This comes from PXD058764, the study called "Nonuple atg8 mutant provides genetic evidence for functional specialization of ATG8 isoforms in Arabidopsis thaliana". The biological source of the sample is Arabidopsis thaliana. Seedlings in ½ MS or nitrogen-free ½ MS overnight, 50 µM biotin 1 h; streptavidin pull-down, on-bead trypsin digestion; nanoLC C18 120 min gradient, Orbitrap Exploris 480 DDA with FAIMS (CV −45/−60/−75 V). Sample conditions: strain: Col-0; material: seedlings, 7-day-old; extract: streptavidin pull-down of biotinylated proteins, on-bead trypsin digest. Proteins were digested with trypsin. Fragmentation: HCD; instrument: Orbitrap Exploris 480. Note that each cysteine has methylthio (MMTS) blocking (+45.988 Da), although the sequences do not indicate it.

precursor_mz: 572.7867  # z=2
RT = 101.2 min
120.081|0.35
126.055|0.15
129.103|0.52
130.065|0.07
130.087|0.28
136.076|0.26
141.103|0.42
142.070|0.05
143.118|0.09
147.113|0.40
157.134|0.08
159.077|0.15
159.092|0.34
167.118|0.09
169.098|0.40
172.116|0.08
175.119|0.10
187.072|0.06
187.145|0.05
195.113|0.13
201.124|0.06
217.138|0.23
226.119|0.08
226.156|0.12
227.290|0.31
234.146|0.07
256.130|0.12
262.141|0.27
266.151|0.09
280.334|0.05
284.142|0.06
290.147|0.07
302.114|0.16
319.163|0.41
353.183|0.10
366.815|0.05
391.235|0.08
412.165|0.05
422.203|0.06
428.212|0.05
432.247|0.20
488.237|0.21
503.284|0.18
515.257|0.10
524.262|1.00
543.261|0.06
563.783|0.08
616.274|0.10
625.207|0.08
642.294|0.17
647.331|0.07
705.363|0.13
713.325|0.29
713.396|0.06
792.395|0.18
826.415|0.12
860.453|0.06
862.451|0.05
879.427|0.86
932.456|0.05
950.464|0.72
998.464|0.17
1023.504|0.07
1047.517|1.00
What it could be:
- PPASSMAALGDK: very high
PTMs: none; Molecular formula: C48H81N13O17S; Precursor error: -0.5 ppm; Matched intensity: 69%; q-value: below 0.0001; Measured neutral mass: 1143.559 Da; Termini: one end was not made by the enzyme; Order not fixed by the main ion series: M6-A7
Peak annotations: 129.103 -> y1-H2O, 130.087 -> y1-NH3, 141.103 -> int. PA-CO, 147.113 -> y1, 159.077 -> int. AS, 167.118 -> a2, 169.098 -> int. PA, 195.113 -> b2, 256.130 -> int. PAS, 262.141 -> y2, 266.151 -> b3, 319.163 -> y3, 353.183 -> b4, 422.203 -> b5-H2O, 432.247 -> y4, 503.284 -> y5, 515.257 -> y11-H2O 2+, 524.262 -> y11 2+, 563.783 -> prec-H2O 2+, 642.294 -> b7, 705.363 -> y7, 713.325 -> b8, 792.395 -> y8, 826.415 -> b9, 879.427 -> y9, 932.456 -> y10-H2O, 950.464 -> y10, 998.464 -> b11, 1047.517 -> y11